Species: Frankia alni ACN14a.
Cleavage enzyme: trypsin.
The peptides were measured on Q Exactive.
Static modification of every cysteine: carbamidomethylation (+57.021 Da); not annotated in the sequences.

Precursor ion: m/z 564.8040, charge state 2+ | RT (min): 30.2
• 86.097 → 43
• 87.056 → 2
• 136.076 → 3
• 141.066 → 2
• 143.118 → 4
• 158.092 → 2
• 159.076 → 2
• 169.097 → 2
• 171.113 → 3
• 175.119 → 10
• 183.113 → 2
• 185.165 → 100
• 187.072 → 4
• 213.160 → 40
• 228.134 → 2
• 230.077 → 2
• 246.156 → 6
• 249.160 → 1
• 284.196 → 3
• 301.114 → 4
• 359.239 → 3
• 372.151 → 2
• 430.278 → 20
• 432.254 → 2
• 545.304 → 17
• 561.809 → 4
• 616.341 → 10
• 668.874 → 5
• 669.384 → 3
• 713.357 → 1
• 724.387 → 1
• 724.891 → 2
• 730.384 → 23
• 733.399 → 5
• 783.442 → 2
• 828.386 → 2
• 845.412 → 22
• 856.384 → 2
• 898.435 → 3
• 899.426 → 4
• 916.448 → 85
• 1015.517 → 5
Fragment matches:
86.097 Imm-L/I
87.056 Imm-N
143.118 internal VA-28
158.092 y1-17
159.076 internal AD-28
171.113 internal VA
175.119 y1
185.165 a2
187.072 internal AD
213.160 b2
230.077 internal DN
246.156 y2
284.196 b3
301.114 internal ADN
359.239 y3
372.151 internal ADNA
430.278 y4
545.304 y5
616.341 y6
713.357 y7-17
730.384 y7
828.386 y8-17
845.412 y8
898.435 y9-18
899.426 y9-17
916.448 y9
1015.517 y10
Top hit: LVADNADALAR
Probability correct: 99%
Close rivals: -
Modifications: none; Elemental formula: C47H81N15O17; Error: -0.0 ppm; Cleavages seen: 10 of 10; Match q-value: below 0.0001; Organism: Frankia alni